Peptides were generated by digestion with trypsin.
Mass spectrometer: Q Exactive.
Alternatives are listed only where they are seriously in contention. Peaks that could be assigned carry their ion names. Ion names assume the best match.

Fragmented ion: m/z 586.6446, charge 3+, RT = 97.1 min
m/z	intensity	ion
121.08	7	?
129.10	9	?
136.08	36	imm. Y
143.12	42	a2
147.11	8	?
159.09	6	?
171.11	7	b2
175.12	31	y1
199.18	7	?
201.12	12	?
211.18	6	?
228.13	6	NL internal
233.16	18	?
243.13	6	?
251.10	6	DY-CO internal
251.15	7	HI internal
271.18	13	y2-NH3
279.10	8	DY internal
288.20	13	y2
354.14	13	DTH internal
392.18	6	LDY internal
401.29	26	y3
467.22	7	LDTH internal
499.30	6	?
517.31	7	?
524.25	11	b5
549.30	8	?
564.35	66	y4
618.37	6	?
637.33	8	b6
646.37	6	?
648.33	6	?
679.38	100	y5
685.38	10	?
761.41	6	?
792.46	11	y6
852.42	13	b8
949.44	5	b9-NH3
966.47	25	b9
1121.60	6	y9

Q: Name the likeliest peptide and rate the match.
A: GLDTHITNNLDYIIR
Confidence: secure, 99%
Next best: nothing close

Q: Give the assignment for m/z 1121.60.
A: That's y9 at m/z 1121.60, in other words the last 9 residues (TNNLDYIIR), charge 1+.

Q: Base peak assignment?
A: That's y5 at m/z 679.38, in other words the last 5 residues (DYIIR), charge 1+.

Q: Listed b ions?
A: b2, b5, b6, b8 and b9.

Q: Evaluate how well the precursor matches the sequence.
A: The m/z should be 586.6442 in theory, so the error is +0.7 ppm.